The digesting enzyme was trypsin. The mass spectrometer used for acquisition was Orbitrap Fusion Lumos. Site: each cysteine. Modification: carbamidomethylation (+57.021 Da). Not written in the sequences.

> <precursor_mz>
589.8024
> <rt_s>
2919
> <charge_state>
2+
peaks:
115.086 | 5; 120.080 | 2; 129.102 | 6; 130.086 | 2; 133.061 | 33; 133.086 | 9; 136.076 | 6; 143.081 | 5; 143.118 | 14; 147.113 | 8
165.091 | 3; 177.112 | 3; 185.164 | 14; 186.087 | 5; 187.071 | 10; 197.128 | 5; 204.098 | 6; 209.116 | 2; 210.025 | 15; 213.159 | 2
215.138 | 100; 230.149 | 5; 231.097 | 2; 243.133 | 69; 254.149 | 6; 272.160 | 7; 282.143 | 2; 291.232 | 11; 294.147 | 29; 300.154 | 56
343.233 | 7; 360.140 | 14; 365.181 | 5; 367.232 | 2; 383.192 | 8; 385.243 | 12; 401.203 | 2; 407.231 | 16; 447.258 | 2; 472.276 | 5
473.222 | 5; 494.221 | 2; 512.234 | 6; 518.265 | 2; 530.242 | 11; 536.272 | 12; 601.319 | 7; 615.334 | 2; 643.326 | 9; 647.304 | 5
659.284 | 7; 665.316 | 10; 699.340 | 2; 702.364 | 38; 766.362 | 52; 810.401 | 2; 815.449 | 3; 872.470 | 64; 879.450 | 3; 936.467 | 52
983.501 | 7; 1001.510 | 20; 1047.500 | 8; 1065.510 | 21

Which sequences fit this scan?
IEGITEEIM[Oxidation]K, 99%

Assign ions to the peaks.
147.11	y1
294.15	y2
407.23	y3
536.27	y4
665.32	y5
766.36	y6
879.45	y7
936.47	y8
1065.51	y9
243.13	b2
300.15	b3
643.33	b6
129.10	y1-H2O
130.09	y1-NH3
230.15	y2-CH4SO
343.23	y3-CH4SO
472.28	y4-CH4SO
518.27	y4-H2O
601.32	y5-CH4SO
647.30	y5-H2O
702.36	y6-CH4SO
815.45	y7-CH4SO
872.47	y8-CH4SO
1001.51	y9-CH4SO
1047.50	y9-H2O
282.14	b3-H2O
215.14	a2
272.16	a3
615.33	a6
187.07	internal-EG
231.10	internal-TE
360.14	internal-TEE
401.20	internal-EGIT
473.22	internal-ITEE